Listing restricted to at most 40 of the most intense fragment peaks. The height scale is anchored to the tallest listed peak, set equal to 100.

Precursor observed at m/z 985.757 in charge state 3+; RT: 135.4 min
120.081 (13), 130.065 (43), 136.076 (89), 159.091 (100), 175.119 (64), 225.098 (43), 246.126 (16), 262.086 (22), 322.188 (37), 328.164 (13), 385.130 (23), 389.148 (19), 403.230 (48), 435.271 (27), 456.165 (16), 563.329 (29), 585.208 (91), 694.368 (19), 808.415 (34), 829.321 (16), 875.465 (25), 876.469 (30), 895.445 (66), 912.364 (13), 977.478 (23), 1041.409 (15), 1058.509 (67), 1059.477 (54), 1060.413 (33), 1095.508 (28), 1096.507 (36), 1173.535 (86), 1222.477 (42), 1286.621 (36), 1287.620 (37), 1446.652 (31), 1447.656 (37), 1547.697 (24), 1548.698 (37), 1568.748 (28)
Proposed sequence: SHC[Carbamidomethyl]AEPFTEYWTC[Carbamidomethyl]LDYSNMQLFR, 99%
Modifications: carbamidomethylation on C3 and carbamidomethylation on C13
Formula: C131H183N33O40S3
Explained intensity: 75%
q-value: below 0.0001
Organism: Mus musculus
Observed mass: 2954.249 Da
Order not fixed by the main ion series: S1-H2, P6-F7, T8-Y10
Labelled peaks: y1 +R at 175.119, y2 +F at 322.188, y3 +L at 435.271, y4 +Q at 563.329, y5 +M at 694.368, y6 +N at 808.415, y7 +S at 895.445, y8 +Y at 1058.509, y9 +D at 1173.535, y10 +L at 1286.621, y11 +C[Carbamidomethyl] at 1446.652, y12 +T at 1547.697, b2 +SH at 225.098, b3 +C[Carbamidomethyl] at 385.130, b4 +A at 456.165, b5 +E at 585.208, b7 +PF at 829.321, b10 +TEY at 1222.477, b8-H2O at 912.364, b9-H2O at 1041.409, int TC[Carbamidomethyl] at 262.086, int C[Carbamidomethyl]LD at 389.148, immonium F at 120.081, immonium Y at 136.076, immonium W at 159.091, y10 isotope at 1287.620, y11 isotope at 1447.656, y12 isotope at 1548.698

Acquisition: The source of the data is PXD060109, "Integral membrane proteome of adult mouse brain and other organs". Species of origin: Mus musculus. The digestion used trypsin.